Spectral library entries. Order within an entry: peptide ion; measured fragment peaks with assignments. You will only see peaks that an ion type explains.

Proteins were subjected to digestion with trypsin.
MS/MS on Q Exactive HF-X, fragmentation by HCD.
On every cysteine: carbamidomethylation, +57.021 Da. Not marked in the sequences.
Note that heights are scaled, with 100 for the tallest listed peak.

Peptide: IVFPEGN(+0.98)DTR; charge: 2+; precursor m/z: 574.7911
120.083  56 imm F
175.122  14 y1
185.168  100 a2
213.163  84 b2
276.171  59 y2
395.178  51 y7++
468.714  19 y8++
563.254  20 y5
692.295  17 y6
789.351  77 y7
936.420  34 y8
Assignment confidence: high

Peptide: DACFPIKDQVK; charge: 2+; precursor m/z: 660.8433
120.083  14 imm F
129.104  100 y1-H2O
130.088  16 y1-NH3
133.045  35 imm C(cam)
147.115  34 y1
159.079  10 a2
187.074  10 b2
228.174  10 y2-H2O
347.107  50 b3
414.259  8 y7++
487.794  8 y8++
489.275  7 y4
567.811  12 y9++
603.330  10 y10++
617.375  8 y5
651.844  13 parent-H2O++
681.401  12 PIKDQV internal
827.510  71 y7
974.579  15 y8
Assignment confidence: very high